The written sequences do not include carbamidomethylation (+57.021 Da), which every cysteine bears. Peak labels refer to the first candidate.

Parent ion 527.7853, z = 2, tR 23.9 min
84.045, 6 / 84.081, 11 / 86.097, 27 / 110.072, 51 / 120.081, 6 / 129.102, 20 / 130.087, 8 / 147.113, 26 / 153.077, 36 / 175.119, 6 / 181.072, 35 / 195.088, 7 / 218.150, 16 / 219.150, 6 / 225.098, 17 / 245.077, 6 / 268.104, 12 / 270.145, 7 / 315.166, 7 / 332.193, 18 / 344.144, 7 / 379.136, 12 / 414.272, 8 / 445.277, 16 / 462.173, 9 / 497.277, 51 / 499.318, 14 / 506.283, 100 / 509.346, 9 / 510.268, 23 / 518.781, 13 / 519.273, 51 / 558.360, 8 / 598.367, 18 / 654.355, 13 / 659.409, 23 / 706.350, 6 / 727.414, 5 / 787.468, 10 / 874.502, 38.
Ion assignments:
  110.072 immonium H
  519.273 precursor-NH3²⁺
  874.502 y8
  153.077 a1
  181.072 b1
  86.097 immonium L/I
  147.113 y1
  659.409 y6
  129.102 y1-H2O
  332.193 y3
  218.150 y2
  445.277 y4
  518.781 precursor-H2O²⁺
  268.104 b2
  379.136 b3-NH3
  84.081 immonium K-NH3
  787.468 y7
  558.360 y5
  130.087 y1-NH3
  315.166 y3-NH3
  706.350 b6-NH3
  84.045 immonium Q-NH3
Sequences that fit: {"(carb)-HSQTILNAK": "99%"}
Modified residues: carbamylation on the N-terminus; Molecular formula: C44H75N15O15; Calculated mass: 1053.5567 Da; Share of listed intensity explained: 59%; Bond coverage: 8 of 8; Protein match: E3 ubiquitin-protein ligase Arkadia (RNF111, Q6ZNA4); Residues: 165-173; Organism: Homo sapiens; Neutral mass: 1053.556 Da; Order not fixed by the main ion series: none

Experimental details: Organism(s): Homo sapiens. Recorded for this sample: strain: U2OS; treatment: untreated; time: 0 h; extract: His10-SUMO-2 conjugate purification (denaturing). The protease here was trypsin. Which fragmentation method? HCD.